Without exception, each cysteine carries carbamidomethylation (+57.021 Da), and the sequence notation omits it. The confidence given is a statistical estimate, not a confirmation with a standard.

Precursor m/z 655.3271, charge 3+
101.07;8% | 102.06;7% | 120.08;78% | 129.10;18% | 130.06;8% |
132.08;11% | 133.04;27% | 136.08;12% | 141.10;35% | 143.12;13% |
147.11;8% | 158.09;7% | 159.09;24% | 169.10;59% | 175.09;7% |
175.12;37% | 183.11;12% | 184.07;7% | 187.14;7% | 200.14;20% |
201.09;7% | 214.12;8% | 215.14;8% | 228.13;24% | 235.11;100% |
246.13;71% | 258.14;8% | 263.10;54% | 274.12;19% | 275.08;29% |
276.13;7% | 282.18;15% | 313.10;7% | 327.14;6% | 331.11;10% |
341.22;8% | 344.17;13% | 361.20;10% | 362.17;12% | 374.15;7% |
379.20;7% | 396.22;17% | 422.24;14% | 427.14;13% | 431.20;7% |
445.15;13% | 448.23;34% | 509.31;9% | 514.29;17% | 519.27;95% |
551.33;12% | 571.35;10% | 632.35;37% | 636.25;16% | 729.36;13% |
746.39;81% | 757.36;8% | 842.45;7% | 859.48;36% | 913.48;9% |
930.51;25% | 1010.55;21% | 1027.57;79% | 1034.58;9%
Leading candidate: DFVNCSTLPALNLASWR
Reliability: 99%
Modified residues: only the fixed ones; Error: -1.4 ppm; Share of listed intensity explained: 77%; Species: Homo sapiens; Precursor neutral mass: 1962.959 Da
Peak identities: {"immonium F": 120.08, "immonium C(cam)": 133.04, "internal-PA-CO": 141.10, "y1-NH3": 158.09, "immonium W": 159.09, "internal-PA": 169.10, "y1": 175.12, "internal-TL-CO": 187.14, "internal-LN-CO": 200.14, "internal-VN": 214.12, "internal-TL": 215.14, "internal-LN": 228.13, "a2": 235.11, "b2": 263.10, "internal-SW": 274.12, "internal-NC": 275.08, "internal-LPA": 282.18, "internal-LNL": 341.22, "y2-NH3": 344.17, "y2": 361.20, "internal-VNC": 374.15, "internal-PALN": 396.22, "y3-NH3": 431.20, "y3": 448.23, "internal-PALNL": 509.31, "y9++": 514.29, "y4": 519.27, "y5": 632.35, "b5": 636.25, "y6-NH3": 729.36, "y6": 746.39, "y7-NH3": 842.45, "y7": 859.48, "y8-NH3": 913.48, "y8": 930.51, "y9-NH3": 1010.55, "y9": 1027.57}

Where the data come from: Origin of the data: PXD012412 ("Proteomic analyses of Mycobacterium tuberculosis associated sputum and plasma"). Organisms in this study: Mycobacterium tuberculosis and Homo sapiens. Experimental condition: extract: FASP tryptic digest. The enzyme used for digestion was trypsin. Mass spectrometer Q Exactive, fragmentation HCD.